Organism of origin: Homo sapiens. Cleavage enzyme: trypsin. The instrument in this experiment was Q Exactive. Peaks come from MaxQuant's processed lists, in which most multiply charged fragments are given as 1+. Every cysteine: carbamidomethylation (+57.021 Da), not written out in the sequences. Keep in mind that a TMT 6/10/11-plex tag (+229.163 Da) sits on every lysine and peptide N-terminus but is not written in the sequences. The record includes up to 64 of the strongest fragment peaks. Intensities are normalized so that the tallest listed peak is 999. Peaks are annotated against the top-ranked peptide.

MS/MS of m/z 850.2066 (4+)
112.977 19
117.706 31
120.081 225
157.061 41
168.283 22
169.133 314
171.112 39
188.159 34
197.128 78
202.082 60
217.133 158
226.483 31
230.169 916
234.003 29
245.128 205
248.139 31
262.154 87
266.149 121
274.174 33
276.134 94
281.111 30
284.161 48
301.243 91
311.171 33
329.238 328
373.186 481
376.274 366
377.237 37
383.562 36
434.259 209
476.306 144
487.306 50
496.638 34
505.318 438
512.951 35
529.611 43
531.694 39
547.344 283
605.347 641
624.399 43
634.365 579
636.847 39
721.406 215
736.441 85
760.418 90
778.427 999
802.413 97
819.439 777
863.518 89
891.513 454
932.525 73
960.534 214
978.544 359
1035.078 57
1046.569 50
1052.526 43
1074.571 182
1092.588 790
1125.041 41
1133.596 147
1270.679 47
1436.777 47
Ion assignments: 376.27 y1 | 505.32 y2 | 819.44 y5 | 932.53 y6 | 1046.57 y7 | 1133.60 y8 | 377.24 b1 | 434.26 b2 | 547.34 b3 | 721.41 b5 | 778.43 b6 | 891.51 b7 | 978.54 b8 | 1092.59 b9 | 487.31 y2-H2O | 802.41 y5-NH3 | 760.42 b6-H2O | 960.53 b8-H2O | 1074.57 b9-H2O | 863.52 a7 | 169.13 int(PV-CO) | 171.11 int(GL) | 197.13 int(PV) | 202.08 int(SN) | 217.13 int(PF-CO) | 245.13 int(PF) | 248.14 int(FQ-CO) | 266.15 int(PVS-H2O) | 276.13 int(FQ) | 284.16 int(PVS) | 311.17 int(NPV) | 373.19 int(PFQ) | 120.08 F immonium | 230.17 cleaved tag
Best match: FGLSSGLSNPVSLTPFQFGVSNLGQEEK
Assignment confidence: 0.99
Theoretical neutral mass: 3396.7971 Da
Mass error: +0.1 ppm
Explained intensity: 76%
Cleavages seen: 14 of 27
Source protein: Nuclear pore complex protein Nup153 (NUP153, P49790)
Residues: 983-1010